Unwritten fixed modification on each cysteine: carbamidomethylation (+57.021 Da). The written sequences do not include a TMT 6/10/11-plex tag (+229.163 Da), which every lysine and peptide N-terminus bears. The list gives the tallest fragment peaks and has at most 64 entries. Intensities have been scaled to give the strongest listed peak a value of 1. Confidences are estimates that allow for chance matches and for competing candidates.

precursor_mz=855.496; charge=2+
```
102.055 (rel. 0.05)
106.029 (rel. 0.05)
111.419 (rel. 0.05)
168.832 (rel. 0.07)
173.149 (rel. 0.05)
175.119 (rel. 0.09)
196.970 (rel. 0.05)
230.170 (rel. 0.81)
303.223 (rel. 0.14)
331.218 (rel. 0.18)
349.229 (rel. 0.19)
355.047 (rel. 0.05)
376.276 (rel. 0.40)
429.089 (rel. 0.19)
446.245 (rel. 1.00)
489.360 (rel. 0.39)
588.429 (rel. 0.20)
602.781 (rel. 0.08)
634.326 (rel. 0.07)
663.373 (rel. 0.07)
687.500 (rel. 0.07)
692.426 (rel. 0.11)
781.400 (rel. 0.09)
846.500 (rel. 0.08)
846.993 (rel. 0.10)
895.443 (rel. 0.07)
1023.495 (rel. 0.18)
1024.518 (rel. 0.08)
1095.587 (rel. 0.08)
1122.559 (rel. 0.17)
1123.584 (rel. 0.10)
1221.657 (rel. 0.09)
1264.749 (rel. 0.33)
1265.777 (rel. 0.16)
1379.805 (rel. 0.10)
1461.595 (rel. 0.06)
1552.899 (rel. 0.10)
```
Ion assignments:
- 376.276: y1
- 489.360: y2
- 588.429: y3
- 687.500: y4
- 1264.749: y9
- 331.218: b1
- 446.245: b2
- 634.326: b4
- 781.400: b5
- 895.443: b6
- 1023.495: b7
- 1122.559: b8
- 303.223: a1
- 230.170: whole tag
Interpretation: TN[+0.9840]STFNQVVLK, probability 99%
Formula: C71[13C]8H130N16[15N]2O23; Theoretical neutral mass: 1708.9765 Da; Intensity explained: 67%; Cleavages seen: 9 of 10; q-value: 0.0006; Observed mass: 1708.977 Da; Order not fixed by the main ion series: S3-T4

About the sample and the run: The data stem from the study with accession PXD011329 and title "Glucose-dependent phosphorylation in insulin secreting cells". Species: Rattus norvegicus. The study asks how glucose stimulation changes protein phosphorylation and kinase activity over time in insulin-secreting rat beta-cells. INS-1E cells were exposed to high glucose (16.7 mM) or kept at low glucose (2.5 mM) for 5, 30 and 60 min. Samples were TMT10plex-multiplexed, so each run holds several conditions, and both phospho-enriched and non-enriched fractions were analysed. Conditions of this sample: strain: INS-1E; material: cell lysate; medium: Krebs-Ringer bicarbonate HEPES buffer; multiplexed conditions: high glucose 16.7 mM and low glucose 2.5 mM at 5, 30 and 60 min. enzyme=trypsin. Which instrument? LTQ Orbitrap Elite.